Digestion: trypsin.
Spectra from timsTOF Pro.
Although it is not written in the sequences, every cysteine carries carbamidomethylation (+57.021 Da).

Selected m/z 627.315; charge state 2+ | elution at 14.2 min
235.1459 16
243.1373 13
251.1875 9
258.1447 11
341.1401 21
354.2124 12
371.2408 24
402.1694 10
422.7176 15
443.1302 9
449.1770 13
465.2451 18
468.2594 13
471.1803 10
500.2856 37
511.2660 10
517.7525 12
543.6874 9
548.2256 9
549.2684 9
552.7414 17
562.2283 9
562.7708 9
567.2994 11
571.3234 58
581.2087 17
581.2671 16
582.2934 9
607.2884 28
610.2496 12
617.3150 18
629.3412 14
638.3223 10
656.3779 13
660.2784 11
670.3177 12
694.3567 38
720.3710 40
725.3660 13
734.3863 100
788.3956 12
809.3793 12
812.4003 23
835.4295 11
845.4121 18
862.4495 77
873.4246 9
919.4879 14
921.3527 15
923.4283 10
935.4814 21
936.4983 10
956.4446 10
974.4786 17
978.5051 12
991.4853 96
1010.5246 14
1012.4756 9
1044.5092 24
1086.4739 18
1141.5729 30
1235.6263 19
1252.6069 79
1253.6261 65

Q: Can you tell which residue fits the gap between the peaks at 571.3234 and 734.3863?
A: Gap: 163.0629 | Match: tyrosine (Y) | Residue mass: 163.0633

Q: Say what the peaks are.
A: a2 (235.1459); y3-NH3 (354.2124); y3 (371.2408); y7-H2O 2+ (422.7176); y4 (500.2856); y5 (571.3234); y6 (734.3863); y7-NH3 (845.4121); y7 (862.4495); y8 (991.4853); precursor (1253.6261)

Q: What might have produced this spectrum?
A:
* VYEQYAEPVR (99%)

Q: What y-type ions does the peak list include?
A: y3, y4, y5, y6, y7 and y8.

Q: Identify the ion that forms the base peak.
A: The peak at m/z 734.3863 is the ion y6, which here means the last 6 residues (YAEPVR), charge 1+.

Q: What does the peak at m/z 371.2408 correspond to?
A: m/z 371.2408 is identified as y3, representing the last 3 residues (PVR), charge 1+.

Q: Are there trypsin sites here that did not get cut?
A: No site was missed.